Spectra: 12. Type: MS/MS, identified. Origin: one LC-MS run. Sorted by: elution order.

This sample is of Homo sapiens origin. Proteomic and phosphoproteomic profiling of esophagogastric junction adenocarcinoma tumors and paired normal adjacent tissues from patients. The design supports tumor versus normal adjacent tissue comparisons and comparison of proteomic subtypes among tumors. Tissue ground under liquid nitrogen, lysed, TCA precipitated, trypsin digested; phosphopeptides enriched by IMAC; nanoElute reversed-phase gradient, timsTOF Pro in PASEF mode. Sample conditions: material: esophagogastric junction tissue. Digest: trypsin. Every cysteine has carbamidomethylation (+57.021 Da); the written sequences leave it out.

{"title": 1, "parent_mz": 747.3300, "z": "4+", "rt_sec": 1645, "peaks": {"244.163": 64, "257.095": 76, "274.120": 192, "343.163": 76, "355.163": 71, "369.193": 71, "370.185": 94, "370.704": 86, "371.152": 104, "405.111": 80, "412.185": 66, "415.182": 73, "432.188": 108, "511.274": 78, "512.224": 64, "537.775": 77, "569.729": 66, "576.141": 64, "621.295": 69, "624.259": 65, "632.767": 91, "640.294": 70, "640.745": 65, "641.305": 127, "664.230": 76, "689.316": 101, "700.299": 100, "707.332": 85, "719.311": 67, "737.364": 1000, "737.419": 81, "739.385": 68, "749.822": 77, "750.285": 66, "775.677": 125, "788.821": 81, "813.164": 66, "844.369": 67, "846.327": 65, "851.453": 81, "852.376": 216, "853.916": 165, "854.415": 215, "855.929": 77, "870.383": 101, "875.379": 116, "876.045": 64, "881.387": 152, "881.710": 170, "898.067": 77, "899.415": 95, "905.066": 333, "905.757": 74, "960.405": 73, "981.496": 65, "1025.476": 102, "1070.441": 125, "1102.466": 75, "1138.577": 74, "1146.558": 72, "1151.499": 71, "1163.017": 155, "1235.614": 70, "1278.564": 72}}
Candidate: LCASTEDCEVDPSKCPASELPEHQAR, 0.90
Chemical formula: C120H192N36O47S3
Stretches of unproven order: L1-C2, T5-E6, D7-C8, E9-D11, P12-L20, P21-E22, H23-R26
Peak assignments: 274.120 is b2; 369.193 is y6++; 432.188 is b4; 511.274 is y4; 641.305 is PSKCPA internal; 689.316 is y12-NH3++; 737.364 is y6; 775.677 is y20+++; 852.376 is y22+++; 853.916 is y15++; 854.415 is y15++ 13C; 881.387 is y23+++; 905.066 is y24+++; 1025.476 is y18++; 1163.017 is y20++

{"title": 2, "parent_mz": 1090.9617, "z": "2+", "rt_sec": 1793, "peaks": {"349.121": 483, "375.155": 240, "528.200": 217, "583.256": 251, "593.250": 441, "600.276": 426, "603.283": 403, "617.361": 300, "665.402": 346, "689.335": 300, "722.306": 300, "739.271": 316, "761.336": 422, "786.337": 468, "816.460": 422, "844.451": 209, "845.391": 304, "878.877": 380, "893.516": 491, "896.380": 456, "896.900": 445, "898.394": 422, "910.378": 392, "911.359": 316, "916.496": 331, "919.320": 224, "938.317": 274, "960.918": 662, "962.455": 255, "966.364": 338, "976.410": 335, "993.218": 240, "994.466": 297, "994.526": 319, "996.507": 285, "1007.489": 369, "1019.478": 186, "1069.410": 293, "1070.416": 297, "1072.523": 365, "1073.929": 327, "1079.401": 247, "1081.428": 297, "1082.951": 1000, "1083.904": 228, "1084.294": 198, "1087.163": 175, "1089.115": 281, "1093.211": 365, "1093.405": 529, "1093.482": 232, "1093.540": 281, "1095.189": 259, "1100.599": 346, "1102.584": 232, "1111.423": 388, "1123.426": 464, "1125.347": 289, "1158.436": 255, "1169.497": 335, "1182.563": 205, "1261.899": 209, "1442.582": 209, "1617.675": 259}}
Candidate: EMEPISHSSCLSTEGMEEK, 0.90
Chemical formula: C87H141N23O36S3
Stretches of unproven order: E1-M2, P4-I5, S6-C10, S12-T13, G15-K19
Peak assignments: 583.256 is y10-H2O++; 593.250 is y5; 600.276 is b5; 722.306 is y6; 896.380 is y16++; 910.378 is y8; 960.918 is y17++; 1158.436 is b10

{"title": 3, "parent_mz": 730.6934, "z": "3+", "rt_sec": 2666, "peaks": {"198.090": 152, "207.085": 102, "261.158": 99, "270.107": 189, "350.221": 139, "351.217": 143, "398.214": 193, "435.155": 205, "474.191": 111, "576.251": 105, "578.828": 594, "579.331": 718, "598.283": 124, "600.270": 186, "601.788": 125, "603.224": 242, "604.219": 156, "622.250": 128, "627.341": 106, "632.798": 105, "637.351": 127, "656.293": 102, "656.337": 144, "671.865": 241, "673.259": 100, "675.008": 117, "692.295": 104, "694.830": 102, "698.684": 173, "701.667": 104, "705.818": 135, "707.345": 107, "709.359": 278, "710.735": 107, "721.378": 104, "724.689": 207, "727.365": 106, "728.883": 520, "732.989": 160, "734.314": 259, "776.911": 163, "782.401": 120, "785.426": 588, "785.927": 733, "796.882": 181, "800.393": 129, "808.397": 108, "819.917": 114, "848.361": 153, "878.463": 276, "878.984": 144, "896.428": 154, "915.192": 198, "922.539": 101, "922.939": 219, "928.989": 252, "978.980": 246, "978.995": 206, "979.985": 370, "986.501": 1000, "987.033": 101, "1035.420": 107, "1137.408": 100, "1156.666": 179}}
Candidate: AM(+15.99)DTWLNADPHNVVVLHNK, 0.99
Chemical formula: C96H148N28O29S
Stretches of unproven order: A1-M2, A8-D9, P10-H11, N12-L16, N18-K19
Peak assignments: 261.158 is y2; 270.107 is b3-CH4SO; 398.214 is y3; 435.155 is b4; 578.828 is y10++; 579.331 is y10++ 13C; 603.224 is b5-H2O; 627.341 is y11-H2O++; 671.865 is y12++; 709.359 is precursor-CH4SO+++; 724.689 is precursor-H2O+++; 728.883 is y13++; 734.314 is b6; 776.911 is y14-NH3++; 785.426 is y14++; 785.927 is y14++ 13C; 848.361 is b7; 878.463 is y15++; 922.539 is y8; 928.989 is y16++; 986.501 is y17++; 1156.666 is y10

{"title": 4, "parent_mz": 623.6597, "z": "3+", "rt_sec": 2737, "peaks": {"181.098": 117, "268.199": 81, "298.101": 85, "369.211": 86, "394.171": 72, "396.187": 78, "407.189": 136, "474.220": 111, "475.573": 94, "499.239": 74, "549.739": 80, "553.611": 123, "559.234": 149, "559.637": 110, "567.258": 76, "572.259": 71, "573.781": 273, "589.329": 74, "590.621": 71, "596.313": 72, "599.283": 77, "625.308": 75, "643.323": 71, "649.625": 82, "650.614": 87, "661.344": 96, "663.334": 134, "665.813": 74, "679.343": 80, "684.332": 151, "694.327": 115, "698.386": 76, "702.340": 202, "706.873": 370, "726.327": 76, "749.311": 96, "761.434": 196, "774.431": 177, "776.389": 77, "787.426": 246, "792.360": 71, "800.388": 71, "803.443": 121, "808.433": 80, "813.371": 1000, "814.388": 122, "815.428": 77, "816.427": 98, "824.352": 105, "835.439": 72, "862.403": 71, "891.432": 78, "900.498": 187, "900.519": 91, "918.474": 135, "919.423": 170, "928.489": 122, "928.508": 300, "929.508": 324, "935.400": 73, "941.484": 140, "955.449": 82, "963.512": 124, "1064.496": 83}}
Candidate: RSEELSLLKPSGDYFK, 0.90
Chemical formula: C84H133N21O27
Stretches of unproven order: R1-S6, P10-D13, Y14-K16
Peak assignments: 407.189 is y7++; 684.332 is b6-H2O; 702.340 is b6; 706.873 is b13++; 787.426 is a7; 813.371 is y7; 815.428 is b7; 900.519 is a8; 928.508 is b8; 929.508 is b8 13C; 941.484 is y8

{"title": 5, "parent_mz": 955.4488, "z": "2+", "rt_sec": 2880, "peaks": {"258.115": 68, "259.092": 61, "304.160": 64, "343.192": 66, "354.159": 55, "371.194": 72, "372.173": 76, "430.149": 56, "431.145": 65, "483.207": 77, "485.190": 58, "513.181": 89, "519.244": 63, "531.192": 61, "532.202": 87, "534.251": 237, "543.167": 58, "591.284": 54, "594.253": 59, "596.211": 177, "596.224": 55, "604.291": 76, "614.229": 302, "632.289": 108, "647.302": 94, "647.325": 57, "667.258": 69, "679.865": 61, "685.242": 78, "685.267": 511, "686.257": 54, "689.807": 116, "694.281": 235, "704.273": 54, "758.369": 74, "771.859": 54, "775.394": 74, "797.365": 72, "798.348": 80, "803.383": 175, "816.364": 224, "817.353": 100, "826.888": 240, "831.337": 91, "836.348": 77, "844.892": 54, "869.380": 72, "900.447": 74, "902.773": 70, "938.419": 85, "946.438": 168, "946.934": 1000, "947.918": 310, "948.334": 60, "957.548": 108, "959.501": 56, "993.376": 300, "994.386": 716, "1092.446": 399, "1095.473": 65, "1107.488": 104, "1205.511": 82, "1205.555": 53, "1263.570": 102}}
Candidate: QELEFGVIYHCTEER, 0.99
Chemical formula: C83H124N22O28S
Stretches of unproven order: Q1-E2, E4-F5, G6-V7, T12-E13, E14-R15
Peak assignments: 259.092 is EE internal; 304.160 is y2; 343.192 is a3; 354.159 is b3-NH3; 371.194 is b3; 372.173 is ELE internal; 483.207 is b4-NH3; 519.244 is ELEF internal; 534.251 is y4; 632.289 is y10++; 647.302 is b5; 694.281 is y5; 775.394 is a7; 803.383 is b7; 826.888 is y13++; 831.337 is y6; 946.438 is precursor-H2O++; 946.934 is precursor-NH3++; 994.386 is y7; 1107.488 is y8; 1263.570 is y10

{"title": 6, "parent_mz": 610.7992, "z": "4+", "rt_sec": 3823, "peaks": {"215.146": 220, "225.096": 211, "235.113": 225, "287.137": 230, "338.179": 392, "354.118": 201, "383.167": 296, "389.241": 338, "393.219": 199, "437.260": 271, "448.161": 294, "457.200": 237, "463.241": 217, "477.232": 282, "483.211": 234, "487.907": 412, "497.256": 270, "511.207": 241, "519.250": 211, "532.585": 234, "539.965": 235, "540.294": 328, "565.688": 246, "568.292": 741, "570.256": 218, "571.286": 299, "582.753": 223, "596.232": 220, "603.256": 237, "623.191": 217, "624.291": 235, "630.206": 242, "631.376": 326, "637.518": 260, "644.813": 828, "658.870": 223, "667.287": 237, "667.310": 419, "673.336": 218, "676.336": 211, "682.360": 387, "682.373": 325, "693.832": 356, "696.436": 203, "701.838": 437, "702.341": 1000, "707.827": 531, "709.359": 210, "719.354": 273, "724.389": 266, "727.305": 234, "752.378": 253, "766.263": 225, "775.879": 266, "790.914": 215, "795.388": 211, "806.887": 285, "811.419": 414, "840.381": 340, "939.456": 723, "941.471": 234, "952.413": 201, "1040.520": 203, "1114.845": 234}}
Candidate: ISHMVIEEVNFMQNHLEIEK, 0.90
Chemical formula: C107H170N28O33S2
Stretches of unproven order: I1-H3, I6-E8, M12-H15, L16-E17, I18-K20
Peak assignments: 235.113 is b4++; 338.179 is b3; 389.241 is y3; 497.256 is y8-NH3++; 511.207 is MQNH internal; 540.294 is a5; 568.292 is b5; 571.286 is y9++; 631.376 is y5; 644.813 is y10++; 701.838 is y11++; 806.887 is y13-H2O++; 939.456 is b8

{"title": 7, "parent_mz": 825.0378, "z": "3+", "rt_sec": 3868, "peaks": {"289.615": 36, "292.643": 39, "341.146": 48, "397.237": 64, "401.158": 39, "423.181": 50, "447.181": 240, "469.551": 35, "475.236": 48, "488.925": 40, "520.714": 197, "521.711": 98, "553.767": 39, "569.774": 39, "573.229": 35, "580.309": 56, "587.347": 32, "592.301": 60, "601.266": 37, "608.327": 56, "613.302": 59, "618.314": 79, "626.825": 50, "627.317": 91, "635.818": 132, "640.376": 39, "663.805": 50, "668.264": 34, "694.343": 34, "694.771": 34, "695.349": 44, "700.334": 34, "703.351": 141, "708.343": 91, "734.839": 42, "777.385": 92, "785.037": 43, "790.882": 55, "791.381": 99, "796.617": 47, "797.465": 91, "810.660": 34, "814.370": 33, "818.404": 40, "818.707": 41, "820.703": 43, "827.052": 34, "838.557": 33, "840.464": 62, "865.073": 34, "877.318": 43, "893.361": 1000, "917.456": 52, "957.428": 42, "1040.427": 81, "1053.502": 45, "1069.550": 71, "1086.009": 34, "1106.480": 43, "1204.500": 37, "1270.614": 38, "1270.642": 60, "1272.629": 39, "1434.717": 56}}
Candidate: IISEHFLVEDSYFPENMCSR, 0.90
Chemical formula: C109H161N27O35S2
Stretches of unproven order: I1-H5, F6-L7, V8-D10, P14-C18, S19-R20
Peak assignments: 341.146 is PEN internal; 447.181 is y7++; 520.714 is y8++; 580.309 is b5; 592.301 is b10++; 626.825 is b11-H2O++; 635.818 is b11++; 694.771 is y11-NH3++; 708.343 is b12-H2O++; 790.882 is b13++; 791.381 is b13++ 13C; 840.464 is b7; 893.361 is y7; 1040.427 is y8; 1106.480 is b18++; 1270.642 is b11

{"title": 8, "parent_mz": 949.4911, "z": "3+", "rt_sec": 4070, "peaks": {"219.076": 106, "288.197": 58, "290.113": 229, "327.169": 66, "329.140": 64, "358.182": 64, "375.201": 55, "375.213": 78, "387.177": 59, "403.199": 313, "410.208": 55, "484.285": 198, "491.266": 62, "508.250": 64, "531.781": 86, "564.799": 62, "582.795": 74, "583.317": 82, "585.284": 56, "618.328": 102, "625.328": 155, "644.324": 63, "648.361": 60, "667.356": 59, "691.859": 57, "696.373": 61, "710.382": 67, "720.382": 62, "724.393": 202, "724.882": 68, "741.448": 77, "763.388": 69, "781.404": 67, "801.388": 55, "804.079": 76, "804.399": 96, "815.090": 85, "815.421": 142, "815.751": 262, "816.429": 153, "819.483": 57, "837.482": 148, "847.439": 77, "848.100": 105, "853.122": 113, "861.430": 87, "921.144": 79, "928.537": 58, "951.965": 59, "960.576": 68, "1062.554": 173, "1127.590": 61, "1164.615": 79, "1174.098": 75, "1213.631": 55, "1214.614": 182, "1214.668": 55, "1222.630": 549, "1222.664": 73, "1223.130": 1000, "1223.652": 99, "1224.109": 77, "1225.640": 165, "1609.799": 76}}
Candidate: SMALPTQAQVVICGGGITGTSVAYHLSK, 0.90
Chemical formula: C123H204N34O39S2
Stretches of unproven order: S1-M2, T6-I12, C13-G15, G16-T18, G19-Y24, H25-K28
Peak assignments: 219.076 is b2; 290.113 is b3; 403.199 is b4; 484.285 is y4; 531.781 is y10++; 625.328 is PTQAQV internal; 667.356 is y13++; 804.399 is y16++; 1062.554 is y10; 1174.098 is y23++; 1213.631 is y24-H2O++; 1222.630 is y24++; 1223.130 is y24++ 13C

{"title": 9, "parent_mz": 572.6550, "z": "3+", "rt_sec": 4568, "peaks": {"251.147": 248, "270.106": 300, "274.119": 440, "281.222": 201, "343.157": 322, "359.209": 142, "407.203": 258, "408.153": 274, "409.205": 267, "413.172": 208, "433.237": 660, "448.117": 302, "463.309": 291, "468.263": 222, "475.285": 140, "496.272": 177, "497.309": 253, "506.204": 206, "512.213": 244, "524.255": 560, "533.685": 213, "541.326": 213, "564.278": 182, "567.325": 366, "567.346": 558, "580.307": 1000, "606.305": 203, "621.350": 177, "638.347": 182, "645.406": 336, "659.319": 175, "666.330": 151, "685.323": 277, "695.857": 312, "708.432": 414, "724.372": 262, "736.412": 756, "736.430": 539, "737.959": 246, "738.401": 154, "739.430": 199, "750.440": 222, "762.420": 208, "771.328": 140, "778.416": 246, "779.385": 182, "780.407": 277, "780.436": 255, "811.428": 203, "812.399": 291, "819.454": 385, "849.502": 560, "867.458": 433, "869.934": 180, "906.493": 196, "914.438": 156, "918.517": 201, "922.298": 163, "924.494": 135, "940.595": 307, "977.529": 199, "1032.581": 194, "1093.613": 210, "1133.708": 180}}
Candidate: VILHCLLSSIFSAQK, 0.99
Chemical formula: C78H130N20O21S
Stretches of unproven order: V1-L3, S9-I10, S12-K15
Peak assignments: 433.237 is y4; 463.309 is b4; 580.307 is y5; 695.857 is y12++; 736.412 is b6; 762.420 is y7-H2O; 780.436 is y7; 849.502 is b7; 867.458 is y8; 918.517 is b8-H2O; 1093.613 is y10

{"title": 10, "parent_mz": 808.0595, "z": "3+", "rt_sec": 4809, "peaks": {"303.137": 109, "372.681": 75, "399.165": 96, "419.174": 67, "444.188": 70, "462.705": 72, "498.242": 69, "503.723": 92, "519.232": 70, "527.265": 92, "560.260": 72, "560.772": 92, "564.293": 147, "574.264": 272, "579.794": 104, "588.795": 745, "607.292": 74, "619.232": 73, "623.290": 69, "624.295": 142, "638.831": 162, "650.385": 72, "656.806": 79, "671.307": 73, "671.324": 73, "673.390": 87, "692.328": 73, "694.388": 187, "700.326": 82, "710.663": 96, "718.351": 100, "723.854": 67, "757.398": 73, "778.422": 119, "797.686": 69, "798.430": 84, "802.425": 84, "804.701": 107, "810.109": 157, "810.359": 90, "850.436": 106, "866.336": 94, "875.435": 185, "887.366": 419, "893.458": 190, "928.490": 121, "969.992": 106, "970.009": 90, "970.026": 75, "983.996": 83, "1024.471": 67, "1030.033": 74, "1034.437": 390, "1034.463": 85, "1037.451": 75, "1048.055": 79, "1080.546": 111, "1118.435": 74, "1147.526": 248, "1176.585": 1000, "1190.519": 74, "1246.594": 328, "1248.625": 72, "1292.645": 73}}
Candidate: M(+15.99)HITLCDFIVPWDTLSTTQK, 0.90
Chemical formula: C108H168N26O33S2
Stretches of unproven order: M1-D7, P11-W12, T14-L15, S16-K20
Peak assignments: 399.165 is PWD internal; 444.188 is b7++; 564.293 is y5; 574.264 is b9++; 579.794 is y10-H2O++; 588.795 is y10++; 700.326 is PWDTLS internal; 778.422 is y7; 875.435 is y8-H2O; 887.366 is b7; 893.458 is y8; 1034.437 is b8; 1147.526 is b9; 1176.585 is y10; 1246.594 is b10

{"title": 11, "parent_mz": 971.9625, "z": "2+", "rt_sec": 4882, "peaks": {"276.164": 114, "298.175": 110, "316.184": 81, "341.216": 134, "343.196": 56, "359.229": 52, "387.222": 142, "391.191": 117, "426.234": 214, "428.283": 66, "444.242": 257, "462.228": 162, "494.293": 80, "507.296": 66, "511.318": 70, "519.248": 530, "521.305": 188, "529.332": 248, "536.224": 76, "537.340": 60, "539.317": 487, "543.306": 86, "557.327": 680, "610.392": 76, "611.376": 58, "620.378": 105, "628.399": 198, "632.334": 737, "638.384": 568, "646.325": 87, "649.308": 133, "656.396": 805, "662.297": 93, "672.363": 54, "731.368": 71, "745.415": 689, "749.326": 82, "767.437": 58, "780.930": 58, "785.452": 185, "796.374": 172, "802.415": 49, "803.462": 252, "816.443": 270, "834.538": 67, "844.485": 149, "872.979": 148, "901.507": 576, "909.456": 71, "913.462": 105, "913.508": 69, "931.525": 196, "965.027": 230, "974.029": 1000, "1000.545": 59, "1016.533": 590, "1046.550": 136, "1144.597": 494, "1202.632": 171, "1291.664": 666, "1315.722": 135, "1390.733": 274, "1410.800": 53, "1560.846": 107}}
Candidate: GPSCLFSGDLLFLSGCGR, 0.90
Chemical formula: C84H131N23O26S2
Stretches of unproven order: G1-F6, G8-L10, S14-R18
Peak assignments: 536.224 is y5; 649.308 is y6; 662.297 is b6; 749.326 is b7; 796.374 is y7; 909.456 is y8

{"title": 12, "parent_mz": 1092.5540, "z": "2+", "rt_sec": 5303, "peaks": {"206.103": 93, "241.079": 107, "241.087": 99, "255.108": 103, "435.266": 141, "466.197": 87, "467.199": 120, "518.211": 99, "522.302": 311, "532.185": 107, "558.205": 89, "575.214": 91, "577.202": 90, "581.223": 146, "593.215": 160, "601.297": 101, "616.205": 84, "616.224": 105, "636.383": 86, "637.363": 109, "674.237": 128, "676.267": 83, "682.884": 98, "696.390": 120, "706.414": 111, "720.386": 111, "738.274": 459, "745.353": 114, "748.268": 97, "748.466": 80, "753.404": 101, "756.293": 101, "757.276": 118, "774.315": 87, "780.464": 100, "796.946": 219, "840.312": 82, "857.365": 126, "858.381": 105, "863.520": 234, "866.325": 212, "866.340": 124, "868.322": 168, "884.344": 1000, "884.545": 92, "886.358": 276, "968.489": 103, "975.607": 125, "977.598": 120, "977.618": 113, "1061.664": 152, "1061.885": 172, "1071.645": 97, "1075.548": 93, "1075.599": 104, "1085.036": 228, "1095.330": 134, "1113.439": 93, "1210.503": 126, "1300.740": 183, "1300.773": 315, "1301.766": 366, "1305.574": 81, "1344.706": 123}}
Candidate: TMADSSYQPEVLNILSFLR, 0.90
Chemical formula: C97H154N24O31S
Stretches of unproven order: T1-S6, P9-V11, L12-N13, F17-R19
Peak assignments: 435.266 is y3; 522.302 is y4; 575.214 is b6-H2O; 593.215 is b6; 706.414 is y12-NH3++; 738.274 is b7-H2O; 748.466 is y6; 756.293 is b7; 866.340 is b8-H2O; 884.344 is b8; 975.607 is y8; 1300.773 is y11; 1301.766 is y11 13C; 1305.574 is b12-NH3